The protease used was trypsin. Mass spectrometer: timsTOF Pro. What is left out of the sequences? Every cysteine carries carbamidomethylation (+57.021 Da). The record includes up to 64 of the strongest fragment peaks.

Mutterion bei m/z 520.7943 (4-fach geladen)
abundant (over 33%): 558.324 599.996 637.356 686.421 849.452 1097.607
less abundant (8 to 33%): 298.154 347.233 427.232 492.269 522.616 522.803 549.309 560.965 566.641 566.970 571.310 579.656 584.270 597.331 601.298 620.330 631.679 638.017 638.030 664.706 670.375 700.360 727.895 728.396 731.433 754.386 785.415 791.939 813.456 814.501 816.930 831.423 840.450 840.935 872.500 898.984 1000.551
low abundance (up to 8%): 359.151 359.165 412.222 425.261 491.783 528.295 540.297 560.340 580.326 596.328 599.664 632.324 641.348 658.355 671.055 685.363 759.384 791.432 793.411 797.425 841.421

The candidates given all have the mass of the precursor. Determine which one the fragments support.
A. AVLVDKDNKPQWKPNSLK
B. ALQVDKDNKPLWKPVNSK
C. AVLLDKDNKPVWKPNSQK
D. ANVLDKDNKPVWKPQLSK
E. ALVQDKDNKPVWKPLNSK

Answer A: AVLVDKDNKPQWKPNSLK. The matched b and y ions number 16 for A, 1 for B, 4 for C, 2 for D and 6 for E.

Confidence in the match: 99%
Annotated peaks: [(347.233, "y3+"), (412.222, "internal PNSL"), (427.232, "internal KPNS"), (491.783, "y8-H2O++"), (492.269, "y8-NH3++"), (528.295, "y13+++"), (540.297, "y9-H2O++"), (549.309, "y9++"), (558.324, "y5+"), (566.641, "y14+++"), (566.970, "y14+++ iso1"), (596.328, "b11-NH3++"), (599.664, "y15+++"), (637.356, "y16+++"), (670.375, "y11++"), (686.421, "y6+"), (727.895, "y12++"), (791.939, "y13++"), (840.450, "y14-H2O++"), (840.935, "y14-NH3++"), (849.452, "y14++"), (872.500, "y7+"), (898.984, "y15++"), (1000.551, "y8+"), (1097.607, "y9+")]